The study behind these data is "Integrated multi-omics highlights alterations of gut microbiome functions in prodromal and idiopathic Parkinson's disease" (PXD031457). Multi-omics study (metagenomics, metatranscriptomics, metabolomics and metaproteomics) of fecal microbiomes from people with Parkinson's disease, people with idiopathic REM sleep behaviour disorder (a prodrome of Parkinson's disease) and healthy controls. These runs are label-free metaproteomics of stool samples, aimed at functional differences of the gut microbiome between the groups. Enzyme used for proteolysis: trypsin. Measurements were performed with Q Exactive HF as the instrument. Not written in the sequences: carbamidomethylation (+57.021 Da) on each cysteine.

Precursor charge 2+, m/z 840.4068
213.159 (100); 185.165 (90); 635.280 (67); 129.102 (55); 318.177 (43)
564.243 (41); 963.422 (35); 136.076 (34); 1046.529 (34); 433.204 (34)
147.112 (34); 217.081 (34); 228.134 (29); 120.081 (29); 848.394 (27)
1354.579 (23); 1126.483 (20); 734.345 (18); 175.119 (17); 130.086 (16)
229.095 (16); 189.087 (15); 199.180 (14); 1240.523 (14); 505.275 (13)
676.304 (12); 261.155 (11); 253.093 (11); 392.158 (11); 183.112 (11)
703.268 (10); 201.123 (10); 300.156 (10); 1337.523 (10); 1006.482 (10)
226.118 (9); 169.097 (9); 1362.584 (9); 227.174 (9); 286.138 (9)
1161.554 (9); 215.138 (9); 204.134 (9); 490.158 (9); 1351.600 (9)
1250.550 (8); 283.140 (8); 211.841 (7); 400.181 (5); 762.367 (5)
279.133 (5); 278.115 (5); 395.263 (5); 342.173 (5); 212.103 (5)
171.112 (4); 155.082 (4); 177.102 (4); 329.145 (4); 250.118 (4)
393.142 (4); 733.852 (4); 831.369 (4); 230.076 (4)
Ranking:
  VLINNYDNVAMDGNK (prob. 99%)
PTMs: none
Calculated monoisotopic mass: 1678.7985 Da
Cleavages seen: 13 of 14
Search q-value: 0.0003
Precursor neutral mass: 1678.799 Da
Residues whose order the peaks leave open: V1-L2
Ion assignments:
  129.102 y1-H2O
  130.086 y1-NH3
  136.076 immonium Y
  147.112 y1
  171.112 VA internal
  185.165 a2
  199.180 LI-CO internal
  213.159 b2
  227.174 LI internal
  228.134 IN internal
  229.095 NN internal
  230.076 DN internal
  250.118 NY-CO internal
  261.155 y2
  278.115 NY internal
  318.177 y3
  329.145 DNV internal
  392.158 NNY internal
  393.142 NYD internal
  400.181 DNVA internal
  433.204 y4
  564.243 y5
  635.280 y6
  734.345 y7
  831.369 y8-NH3
  848.394 y8
  963.422 y9
  1126.483 y10
  1240.523 y11
  1354.579 y12